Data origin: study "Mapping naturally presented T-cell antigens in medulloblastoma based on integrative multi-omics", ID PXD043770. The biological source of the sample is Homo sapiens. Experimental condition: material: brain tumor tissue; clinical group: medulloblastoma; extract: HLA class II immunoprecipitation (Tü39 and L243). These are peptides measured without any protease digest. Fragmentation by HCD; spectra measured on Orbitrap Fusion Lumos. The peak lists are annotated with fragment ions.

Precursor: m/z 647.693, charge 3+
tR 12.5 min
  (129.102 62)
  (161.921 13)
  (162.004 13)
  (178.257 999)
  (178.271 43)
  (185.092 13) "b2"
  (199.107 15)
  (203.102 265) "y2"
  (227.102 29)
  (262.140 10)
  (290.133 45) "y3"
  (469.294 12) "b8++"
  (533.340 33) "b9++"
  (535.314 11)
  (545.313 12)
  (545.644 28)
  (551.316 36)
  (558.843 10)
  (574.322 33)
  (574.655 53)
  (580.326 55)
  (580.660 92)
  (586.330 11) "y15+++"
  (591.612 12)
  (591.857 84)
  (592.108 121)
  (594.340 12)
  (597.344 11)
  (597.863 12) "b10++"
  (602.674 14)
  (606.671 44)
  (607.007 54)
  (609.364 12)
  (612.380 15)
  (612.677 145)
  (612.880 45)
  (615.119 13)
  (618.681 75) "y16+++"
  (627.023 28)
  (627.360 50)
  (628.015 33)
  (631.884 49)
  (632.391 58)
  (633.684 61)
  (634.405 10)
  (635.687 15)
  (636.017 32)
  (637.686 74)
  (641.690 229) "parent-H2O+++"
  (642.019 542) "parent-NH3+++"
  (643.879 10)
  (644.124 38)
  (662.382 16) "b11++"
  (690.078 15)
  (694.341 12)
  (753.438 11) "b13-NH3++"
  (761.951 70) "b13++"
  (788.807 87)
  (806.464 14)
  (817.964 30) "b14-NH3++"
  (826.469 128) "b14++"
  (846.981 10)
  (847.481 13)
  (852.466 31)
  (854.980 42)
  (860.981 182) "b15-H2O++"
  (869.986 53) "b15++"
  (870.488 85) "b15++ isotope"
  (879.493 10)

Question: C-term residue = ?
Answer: Serine, written S.

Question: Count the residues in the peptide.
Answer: Length: 17 residues.

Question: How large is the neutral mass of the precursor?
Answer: 1940.057 Da, where the mass equals 3 times (m/z − 1.00728).

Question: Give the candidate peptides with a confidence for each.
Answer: SPKGRVRRKEEAKESPS (prob. 99%)